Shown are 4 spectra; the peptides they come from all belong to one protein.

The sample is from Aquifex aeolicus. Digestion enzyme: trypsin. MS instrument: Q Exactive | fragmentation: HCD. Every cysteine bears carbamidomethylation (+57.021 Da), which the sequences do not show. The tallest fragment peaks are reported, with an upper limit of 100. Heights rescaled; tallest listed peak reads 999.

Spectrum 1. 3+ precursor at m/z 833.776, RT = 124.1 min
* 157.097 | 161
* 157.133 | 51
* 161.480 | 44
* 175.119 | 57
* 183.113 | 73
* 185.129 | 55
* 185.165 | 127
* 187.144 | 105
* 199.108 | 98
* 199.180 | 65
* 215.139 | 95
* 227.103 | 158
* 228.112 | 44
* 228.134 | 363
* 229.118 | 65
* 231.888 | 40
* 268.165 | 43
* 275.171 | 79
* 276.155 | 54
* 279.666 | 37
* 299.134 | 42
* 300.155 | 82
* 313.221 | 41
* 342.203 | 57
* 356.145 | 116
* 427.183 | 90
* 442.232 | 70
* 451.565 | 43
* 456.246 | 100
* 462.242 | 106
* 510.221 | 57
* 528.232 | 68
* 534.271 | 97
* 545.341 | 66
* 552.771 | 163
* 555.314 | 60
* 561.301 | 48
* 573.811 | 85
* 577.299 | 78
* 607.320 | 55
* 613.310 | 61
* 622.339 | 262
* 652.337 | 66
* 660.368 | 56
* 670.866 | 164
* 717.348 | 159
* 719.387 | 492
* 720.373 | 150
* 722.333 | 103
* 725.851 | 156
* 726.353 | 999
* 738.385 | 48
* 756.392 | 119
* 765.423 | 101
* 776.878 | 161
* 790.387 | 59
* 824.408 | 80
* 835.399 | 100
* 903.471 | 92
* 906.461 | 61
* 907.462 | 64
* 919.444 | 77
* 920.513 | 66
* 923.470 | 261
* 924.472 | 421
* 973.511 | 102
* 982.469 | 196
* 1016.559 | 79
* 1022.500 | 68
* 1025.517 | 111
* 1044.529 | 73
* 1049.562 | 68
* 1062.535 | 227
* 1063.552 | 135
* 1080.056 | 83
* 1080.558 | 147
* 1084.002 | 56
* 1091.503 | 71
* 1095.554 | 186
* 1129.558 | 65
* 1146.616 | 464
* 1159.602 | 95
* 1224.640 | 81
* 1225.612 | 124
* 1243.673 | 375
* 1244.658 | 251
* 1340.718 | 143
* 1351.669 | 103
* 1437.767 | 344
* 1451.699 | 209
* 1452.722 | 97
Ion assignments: y12++ at 719.387 | y9+ at 1146.616 | y10+ at 1243.673 | b3+ at 228.134 | y12+ at 1437.767 | y10++ at 622.339 | y11++ at 670.866 | b2+ at 157.097 | y18++ isotope at 1080.558 | y11+ at 1340.718 | b5+ at 456.246 | b11+ at 1159.602 | y9++ at 573.811 | y18++ at 1080.056 | int. ALD at 300.155 | b10-H2O+ at 1044.529 | int. SKEP at 442.232 | y8+ at 1049.562 | y4+ at 545.341 | y7+ at 920.513 | b6+ at 555.314 | y1+ at 175.119 | y5+ at 660.368
Peptide candidates: {"GVALDVYSKEPPPPEFIDELKR": "99%"}

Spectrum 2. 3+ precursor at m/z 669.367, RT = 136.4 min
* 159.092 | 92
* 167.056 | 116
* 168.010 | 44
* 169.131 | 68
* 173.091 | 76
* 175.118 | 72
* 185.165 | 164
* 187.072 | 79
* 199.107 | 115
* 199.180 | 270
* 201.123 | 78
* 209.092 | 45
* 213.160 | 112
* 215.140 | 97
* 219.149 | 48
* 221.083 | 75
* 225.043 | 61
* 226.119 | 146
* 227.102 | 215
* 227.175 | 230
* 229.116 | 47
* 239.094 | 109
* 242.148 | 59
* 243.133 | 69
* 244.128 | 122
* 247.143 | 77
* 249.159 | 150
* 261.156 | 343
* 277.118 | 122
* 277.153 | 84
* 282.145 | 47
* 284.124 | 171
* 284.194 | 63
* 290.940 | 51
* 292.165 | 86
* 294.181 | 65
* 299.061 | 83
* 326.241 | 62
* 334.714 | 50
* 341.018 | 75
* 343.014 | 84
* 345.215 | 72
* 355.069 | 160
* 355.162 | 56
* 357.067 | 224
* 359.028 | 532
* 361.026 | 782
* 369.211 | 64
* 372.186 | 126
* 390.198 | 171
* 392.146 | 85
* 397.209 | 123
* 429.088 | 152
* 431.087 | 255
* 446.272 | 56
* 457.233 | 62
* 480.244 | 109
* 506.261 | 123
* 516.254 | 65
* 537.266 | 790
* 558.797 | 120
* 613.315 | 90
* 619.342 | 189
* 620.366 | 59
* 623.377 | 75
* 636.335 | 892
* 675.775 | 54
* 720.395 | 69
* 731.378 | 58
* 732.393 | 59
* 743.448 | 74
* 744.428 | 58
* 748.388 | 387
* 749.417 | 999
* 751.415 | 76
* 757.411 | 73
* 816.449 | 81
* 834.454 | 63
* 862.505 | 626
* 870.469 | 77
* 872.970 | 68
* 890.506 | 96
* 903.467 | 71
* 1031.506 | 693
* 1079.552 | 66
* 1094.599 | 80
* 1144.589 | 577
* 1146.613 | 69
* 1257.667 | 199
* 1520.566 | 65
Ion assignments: y6+ at 749.417 | y5+ at 636.335 | y4+ at 537.266 | b9+ at 1031.506 | y7+ at 862.505 | b10+ at 1144.589 | b6+ at 748.388 | y2+ at 261.156 | int. IL-CO at 199.180 | int. IL at 227.175 | int. EP at 227.102 | b11+ at 1257.667 | b5+ at 619.342 | y3+ at 390.198 | int. PEG at 284.124 | int. LV-CO at 185.165 | y3-H2O+ at 372.186 | int. PEGI at 397.209 | b4+ at 506.261 | int. FE at 277.118 | y2-NH3+ at 244.128 | int. EP-CO at 199.107 | int. LV at 213.160 | int. IE-CO at 215.140 | b2+ at 292.165 | int. EG at 187.072 | int. DI-CO at 201.123 | int. VF at 247.143 | int. PEGILL at 623.377 | int. IE at 243.133 | a6+ at 720.395 | b9++ at 516.254 | int. GIL at 284.194 | int. LLV at 326.241 | y6-NH3+ at 732.393 | int. VF-CO at 219.149 | int. DI at 229.116 | int. EP-H2O at 209.092
Peptide candidates: {"YKVDIEPEGILLVFENK": "99%"}

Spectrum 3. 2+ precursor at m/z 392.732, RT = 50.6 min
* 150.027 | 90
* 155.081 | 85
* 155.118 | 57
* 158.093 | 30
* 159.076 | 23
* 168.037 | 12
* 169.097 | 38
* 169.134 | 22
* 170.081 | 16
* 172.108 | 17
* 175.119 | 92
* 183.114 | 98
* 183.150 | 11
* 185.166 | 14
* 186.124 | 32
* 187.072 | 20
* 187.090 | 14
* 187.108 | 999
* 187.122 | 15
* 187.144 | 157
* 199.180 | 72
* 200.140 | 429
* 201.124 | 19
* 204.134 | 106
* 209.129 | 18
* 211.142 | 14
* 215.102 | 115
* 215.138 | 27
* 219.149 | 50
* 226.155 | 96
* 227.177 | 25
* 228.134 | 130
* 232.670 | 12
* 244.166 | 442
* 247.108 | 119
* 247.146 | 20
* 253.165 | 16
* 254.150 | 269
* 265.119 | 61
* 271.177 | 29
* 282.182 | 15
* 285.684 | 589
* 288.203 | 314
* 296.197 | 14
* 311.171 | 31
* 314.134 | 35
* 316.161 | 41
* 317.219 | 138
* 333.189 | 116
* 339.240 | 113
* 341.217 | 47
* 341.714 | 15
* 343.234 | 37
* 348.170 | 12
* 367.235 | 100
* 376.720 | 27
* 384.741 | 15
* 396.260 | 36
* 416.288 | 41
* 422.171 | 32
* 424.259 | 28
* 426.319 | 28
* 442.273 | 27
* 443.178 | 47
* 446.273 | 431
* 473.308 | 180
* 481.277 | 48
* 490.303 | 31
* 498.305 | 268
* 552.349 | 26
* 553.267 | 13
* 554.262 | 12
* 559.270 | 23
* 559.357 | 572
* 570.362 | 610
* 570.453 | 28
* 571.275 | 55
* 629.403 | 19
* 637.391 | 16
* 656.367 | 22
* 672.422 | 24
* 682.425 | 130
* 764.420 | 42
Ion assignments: a2+ at 187.108 | y6+ at 570.362 | y6++ at 285.684 | int. VPG at 254.150 | y5+ at 473.308 | y3+ at 317.219 | b2+ at 215.102 | y2+ at 204.134 | int. PGVI at 367.235 | y4+ at 416.288 | y2-H2O+ at 186.124 | int. PGVIG at 424.259
Peptide candidates: {"DVPGVIGK": "99%"}

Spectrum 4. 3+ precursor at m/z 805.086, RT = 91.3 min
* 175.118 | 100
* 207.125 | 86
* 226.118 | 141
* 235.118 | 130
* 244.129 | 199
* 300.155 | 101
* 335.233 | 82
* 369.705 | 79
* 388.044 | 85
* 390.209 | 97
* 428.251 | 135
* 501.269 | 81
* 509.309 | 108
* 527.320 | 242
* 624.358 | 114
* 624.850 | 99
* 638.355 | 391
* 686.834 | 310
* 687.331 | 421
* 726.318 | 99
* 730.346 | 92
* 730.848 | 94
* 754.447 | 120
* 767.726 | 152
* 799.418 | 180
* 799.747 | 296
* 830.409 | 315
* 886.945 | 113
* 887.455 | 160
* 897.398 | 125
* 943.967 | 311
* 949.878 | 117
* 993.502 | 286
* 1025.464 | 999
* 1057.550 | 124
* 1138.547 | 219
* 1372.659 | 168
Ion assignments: y9+ at 1025.464 | y12++ isotope at 687.331 | b12++ at 638.355 | y15++ at 830.409 | y17++ at 943.967 | y12++ at 686.834 | precursor-NH3+++ isotope at 799.747 | y18++ at 993.502 | b5+ at 527.320 | y10+ at 1138.547 | int. DK at 244.129 | precursor-NH3+++ at 799.418 | y12+ at 1372.659 | b4+ at 428.251 | int. PH at 235.118 | y7+ at 897.398 | y19++ at 1057.550 | b7+ at 754.447 | y16++ at 886.945 | b5-H2O+ at 509.309 | b3+ at 300.155 | y1+ at 175.118 | y3+ at 390.209 | y13++ isotope at 730.848 | y13++ at 730.346 | int. PH-CO at 207.125
Peptide candidates: {"LADKVNISLSPHIGANTYESQR": "99%"}

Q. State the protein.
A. D-3-phosphoglycerate dehydrogenase (serA, O67741).

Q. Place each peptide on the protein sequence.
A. GVALDVYSKEPPPPEFIDELKR (253-274), LADKVNISLSPHIGANTYESQR (275-296), YKVDIEPEGILLVFENK (451-467), DVPGVIGK (468-475).

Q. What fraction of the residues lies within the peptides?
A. They account for 69 of the protein's 533 residues (13%).